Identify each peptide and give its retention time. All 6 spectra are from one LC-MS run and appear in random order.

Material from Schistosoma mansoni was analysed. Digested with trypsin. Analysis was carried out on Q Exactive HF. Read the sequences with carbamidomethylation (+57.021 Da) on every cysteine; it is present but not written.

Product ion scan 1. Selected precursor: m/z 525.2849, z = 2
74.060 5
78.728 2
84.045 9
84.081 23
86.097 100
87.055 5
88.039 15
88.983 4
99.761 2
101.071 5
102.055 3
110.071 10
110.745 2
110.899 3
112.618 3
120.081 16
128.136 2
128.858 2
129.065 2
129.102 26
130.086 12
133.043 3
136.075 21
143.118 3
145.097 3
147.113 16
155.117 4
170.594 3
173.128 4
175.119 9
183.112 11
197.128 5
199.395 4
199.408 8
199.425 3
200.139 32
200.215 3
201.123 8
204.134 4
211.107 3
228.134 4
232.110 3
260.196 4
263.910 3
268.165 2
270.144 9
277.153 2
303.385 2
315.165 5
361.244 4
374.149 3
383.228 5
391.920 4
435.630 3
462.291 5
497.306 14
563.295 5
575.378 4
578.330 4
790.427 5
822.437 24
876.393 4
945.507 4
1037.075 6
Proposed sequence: NLSCLTTLK
Estimated confidence: high
Other possibilities: none close
Interpreted peaks:
| m/z | ion |
|---|---|
| 74.06 | immonium T |
| 84.08 | immonium K-NH3 |
| 86.10 | immonium L/I |
| 87.06 | a1 |
| 129.10 | y1-H2O |
| 130.09 | y1-NH3 |
| 133.04 | immonium C(cam) |
| 147.11 | y1 |
| 173.13 | int LS-CO |
| 183.11 | int LS-H2O |
| 200.14 | a2 |
| 201.12 | int LS |
| 211.11 | b2-NH3 |
| 228.13 | b2 |
| 260.20 | y2 |
| 315.17 | b3 |
| 361.24 | y3 |
| 462.29 | y4 |
| 575.38 | y5 |
| 822.44 | y7 |
tR = 42.7 min

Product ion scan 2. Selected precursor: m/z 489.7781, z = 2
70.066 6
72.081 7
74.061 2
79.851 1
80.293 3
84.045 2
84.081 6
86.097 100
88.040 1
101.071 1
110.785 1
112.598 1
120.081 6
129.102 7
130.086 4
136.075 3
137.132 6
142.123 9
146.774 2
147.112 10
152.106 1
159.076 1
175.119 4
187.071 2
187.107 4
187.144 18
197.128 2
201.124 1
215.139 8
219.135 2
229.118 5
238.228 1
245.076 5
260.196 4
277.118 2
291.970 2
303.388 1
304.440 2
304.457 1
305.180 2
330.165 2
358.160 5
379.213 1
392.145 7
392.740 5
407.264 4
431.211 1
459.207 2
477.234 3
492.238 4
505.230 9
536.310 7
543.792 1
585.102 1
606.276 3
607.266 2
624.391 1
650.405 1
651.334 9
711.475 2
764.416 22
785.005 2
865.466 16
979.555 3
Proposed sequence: ITLDEFIK
Estimated confidence: high
Other possibilities: none close
Interpreted peaks:
| m/z | ion |
|---|---|
| 74.06 | immonium T |
| 84.05 | immonium E-H2O |
| 84.08 | immonium K-NH3 |
| 86.10 | immonium L/I |
| 88.04 | immonium D |
| 120.08 | immonium F |
| 129.10 | y1-H2O |
| 130.09 | y1-NH3 |
| 147.11 | y1 |
| 187.14 | a2 |
| 197.13 | b2-H2O |
| 201.12 | int LD-CO |
| 215.14 | b2 |
| 229.12 | int LD |
| 245.08 | int DE |
| 260.20 | y2 |
| 277.12 | int EF |
| 330.17 | int TLD |
| 358.16 | int LDE |
| 392.15 | int DEF |
| 407.26 | y3 |
| 459.21 | int TLDE |
| 505.23 | int LDEF |
| 536.31 | y4 |
| 651.33 | y5 |
| 764.42 | y6 |
| 865.47 | y7 |
tR = 61.0 min

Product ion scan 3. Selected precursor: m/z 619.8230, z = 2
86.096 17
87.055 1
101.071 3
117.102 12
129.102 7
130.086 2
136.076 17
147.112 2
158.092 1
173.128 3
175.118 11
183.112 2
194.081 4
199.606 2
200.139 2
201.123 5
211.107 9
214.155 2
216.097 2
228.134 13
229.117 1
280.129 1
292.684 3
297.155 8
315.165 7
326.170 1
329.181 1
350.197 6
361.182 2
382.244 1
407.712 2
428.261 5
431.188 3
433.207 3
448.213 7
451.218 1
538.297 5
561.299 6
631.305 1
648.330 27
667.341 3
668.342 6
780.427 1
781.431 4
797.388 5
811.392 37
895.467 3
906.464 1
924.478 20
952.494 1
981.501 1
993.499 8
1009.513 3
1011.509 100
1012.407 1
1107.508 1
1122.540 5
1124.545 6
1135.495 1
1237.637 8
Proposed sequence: VQSLYSISGER
Estimated confidence: high
Other possibilities: none close
Interpreted peaks:
| m/z | ion |
|---|---|
| 86.10 | immonium L/I |
| 101.07 | immonium Q |
| 136.08 | immonium Y |
| 158.09 | y1-NH3 |
| 173.13 | int SL-CO |
| 175.12 | y1 |
| 183.11 | int SL-H2O |
| 200.14 | a2 |
| 201.12 | int SL |
| 211.11 | b2-NH3 |
| 216.10 | int QS |
| 228.13 | b2 |
| 297.16 | b3-H2O |
| 315.17 | b3 |
| 329.18 | int QSL |
| 361.18 | y3 |
| 431.19 | y4-NH3 |
| 448.21 | y4 |
| 451.22 | int SLYS |
| 561.30 | y5 |
| 631.31 | y6-NH3 |
| 648.33 | y6 |
| 811.39 | y7 |
| 906.46 | y8-H2O |
| 924.48 | y8 |
| 993.50 | y9-H2O |
| 1011.51 | y9 |
| 1122.54 | y10-NH3 |
tR = 41.3 min

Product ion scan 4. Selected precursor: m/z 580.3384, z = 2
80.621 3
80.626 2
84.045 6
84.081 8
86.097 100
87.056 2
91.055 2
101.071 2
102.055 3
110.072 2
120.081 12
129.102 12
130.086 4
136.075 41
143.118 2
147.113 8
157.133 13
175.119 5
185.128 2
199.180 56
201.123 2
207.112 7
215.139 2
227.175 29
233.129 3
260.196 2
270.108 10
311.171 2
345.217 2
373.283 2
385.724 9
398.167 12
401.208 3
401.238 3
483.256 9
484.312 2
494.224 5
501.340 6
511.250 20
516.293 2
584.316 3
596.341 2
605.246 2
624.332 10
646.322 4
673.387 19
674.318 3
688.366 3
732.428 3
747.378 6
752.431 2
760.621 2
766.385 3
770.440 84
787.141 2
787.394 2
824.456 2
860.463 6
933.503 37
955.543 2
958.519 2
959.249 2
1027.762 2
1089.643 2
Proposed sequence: LIYPGDQLIK
Estimated confidence: high
Other possibilities: none close
Interpreted peaks:
| m/z | ion |
|---|---|
| 84.05 | immonium Q-NH3 |
| 84.08 | immonium K-NH3 |
| 86.10 | immonium L/I |
| 101.07 | immonium Q |
| 129.10 | y1-H2O |
| 130.09 | y1-NH3 |
| 136.08 | immonium Y |
| 147.11 | y1 |
| 199.18 | a2 |
| 227.18 | b2 |
| 260.20 | y2 |
| 270.11 | int PGD |
| 373.28 | y3 |
| 385.72 | y7++ |
| 398.17 | int PGDQ |
| 484.31 | y4-NH3 |
| 501.34 | y4 |
| 511.25 | int PGDQL |
| 624.33 | int PGDQLI |
| 673.39 | y6 |
| 752.43 | y7-H2O |
| 770.44 | y7 |
| 787.39 | b7 |
| 933.50 | y8 |
tR = 54.5 min

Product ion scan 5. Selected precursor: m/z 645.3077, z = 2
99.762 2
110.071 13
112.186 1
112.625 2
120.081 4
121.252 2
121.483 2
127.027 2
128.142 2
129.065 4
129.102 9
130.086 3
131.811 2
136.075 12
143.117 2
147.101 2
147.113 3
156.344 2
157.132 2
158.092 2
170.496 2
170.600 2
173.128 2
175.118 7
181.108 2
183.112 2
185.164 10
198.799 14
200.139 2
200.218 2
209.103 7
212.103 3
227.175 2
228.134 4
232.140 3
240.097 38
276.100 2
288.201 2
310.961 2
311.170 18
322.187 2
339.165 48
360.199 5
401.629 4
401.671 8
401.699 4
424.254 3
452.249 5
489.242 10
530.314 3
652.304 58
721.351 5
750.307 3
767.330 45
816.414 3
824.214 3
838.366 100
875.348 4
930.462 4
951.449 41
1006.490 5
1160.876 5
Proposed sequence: [Gln->pyro-Glu]-QQVIADYEQGR
Estimated confidence: high
Other possibilities: none close
Interpreted peaks:
| m/z | ion |
|---|---|
| 136.08 | immonium Y |
| 158.09 | y1-NH3 |
| 175.12 | y1 |
| 200.14 | int QV-CO |
| 212.10 | a2 |
| 228.13 | int QV |
| 232.14 | y2 |
| 240.10 | b2 |
| 311.17 | a3 |
| 339.17 | b3 |
| 360.20 | y3 |
| 424.25 | a4 |
| 452.25 | b4 |
| 489.24 | y4 |
| 652.30 | y5 |
| 750.31 | y6-NH3 |
| 767.33 | y6 |
| 838.37 | y7 |
| 951.45 | y8 |
tR = 51.4 min

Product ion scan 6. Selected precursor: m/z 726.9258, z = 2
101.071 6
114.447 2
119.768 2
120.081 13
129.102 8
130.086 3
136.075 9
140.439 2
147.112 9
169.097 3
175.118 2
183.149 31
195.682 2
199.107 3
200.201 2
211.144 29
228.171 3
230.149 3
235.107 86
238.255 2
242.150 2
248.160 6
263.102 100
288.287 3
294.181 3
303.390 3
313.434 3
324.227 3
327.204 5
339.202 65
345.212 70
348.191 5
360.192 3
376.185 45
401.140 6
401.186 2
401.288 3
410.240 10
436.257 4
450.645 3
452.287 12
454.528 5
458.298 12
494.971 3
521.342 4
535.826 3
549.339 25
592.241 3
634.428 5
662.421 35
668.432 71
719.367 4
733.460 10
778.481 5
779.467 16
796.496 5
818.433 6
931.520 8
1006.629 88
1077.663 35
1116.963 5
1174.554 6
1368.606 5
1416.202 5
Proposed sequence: DFIAPIQPIIPTK
Estimated confidence: high
Other possibilities: none close
Interpreted peaks:
| m/z | ion |
|---|---|
| 101.07 | immonium Q |
| 120.08 | immonium F |
| 129.10 | y1-H2O |
| 130.09 | y1-NH3 |
| 147.11 | y1 |
| 169.10 | int AP |
| 183.15 | int PI-CO |
| 199.11 | int PT |
| 211.14 | int PI |
| 230.15 | y2-H2O |
| 235.11 | a2 |
| 242.15 | int IQ |
| 248.16 | y2 |
| 263.10 | b2 |
| 324.23 | int PII |
| 327.20 | y3-H2O |
| 339.20 | int PIQ |
| 345.21 | y3 |
| 348.19 | a3 |
| 376.19 | b3 |
| 410.24 | int APIQ |
| 436.26 | int PIQP |
| 452.29 | int IQPI |
| 458.30 | y4 |
| 549.34 | int PIQPI |
| 662.42 | int PIQPII |
| 668.43 | y6 |
| 778.48 | y7-H2O |
| 779.47 | y7-NH3 |
| 796.50 | y7 |
| 1006.63 | y9 |
| 1077.66 | y10 |
tR = 70.5 min